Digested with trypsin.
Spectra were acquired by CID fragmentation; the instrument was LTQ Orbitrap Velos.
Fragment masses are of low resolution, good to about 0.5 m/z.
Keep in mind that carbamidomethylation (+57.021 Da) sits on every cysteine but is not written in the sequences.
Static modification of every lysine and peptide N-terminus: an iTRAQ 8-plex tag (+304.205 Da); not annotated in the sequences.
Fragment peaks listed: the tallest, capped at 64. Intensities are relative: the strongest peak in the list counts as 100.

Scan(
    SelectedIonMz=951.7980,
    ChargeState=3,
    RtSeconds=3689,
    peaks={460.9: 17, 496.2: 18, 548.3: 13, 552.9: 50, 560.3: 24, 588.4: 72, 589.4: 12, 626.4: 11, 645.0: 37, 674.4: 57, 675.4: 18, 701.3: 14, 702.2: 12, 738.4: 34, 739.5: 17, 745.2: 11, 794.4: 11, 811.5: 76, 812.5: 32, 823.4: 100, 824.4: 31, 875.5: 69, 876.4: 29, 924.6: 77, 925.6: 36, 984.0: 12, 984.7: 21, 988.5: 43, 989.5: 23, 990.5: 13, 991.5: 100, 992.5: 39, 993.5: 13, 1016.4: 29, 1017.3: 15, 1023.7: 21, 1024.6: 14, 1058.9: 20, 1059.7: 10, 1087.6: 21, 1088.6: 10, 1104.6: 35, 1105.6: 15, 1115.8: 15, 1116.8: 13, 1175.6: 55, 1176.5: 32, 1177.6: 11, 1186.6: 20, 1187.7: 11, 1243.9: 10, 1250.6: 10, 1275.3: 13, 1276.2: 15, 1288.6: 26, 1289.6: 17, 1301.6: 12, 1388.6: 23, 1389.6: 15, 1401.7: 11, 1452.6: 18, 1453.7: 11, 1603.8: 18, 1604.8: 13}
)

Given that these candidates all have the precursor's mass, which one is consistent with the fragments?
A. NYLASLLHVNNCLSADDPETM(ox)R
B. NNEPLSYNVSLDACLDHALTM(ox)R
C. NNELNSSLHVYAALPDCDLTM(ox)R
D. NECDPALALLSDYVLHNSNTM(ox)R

Selected: D, NECDPALALLSDYVLHNSNTM(ox)R. The matched b and y ions number 1 for A, 1 for B, 4 for C and 17 for D.

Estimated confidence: confident, 99%
Fragment ions:
460.9,b5 2+
548.3,b2
552.9,b7 2+
588.4,b8 2+
738.4,y6
739.5,y6 isotope
745.2,b11 2+
823.4,b4
824.4,b4 isotope
875.5,y7
876.4,y7 isotope
924.6,b14-H2O 2+
988.5,y8
989.5,y8 isotope
991.5,b6
992.5,b6 isotope
1016.4,y18 2+
1058.9,b16 2+
1087.6,y9
1088.6,y9 isotope
1104.6,b7
1105.6,b7 isotope
1115.8,b17 2+
1175.6,b8
1176.5,b8 isotope
1250.6,y10
1288.6,b9
1289.6,b9 isotope
1401.7,b10
1452.6,y12
1453.7,y12 isotope
1603.8,b12
1604.8,b12 isotope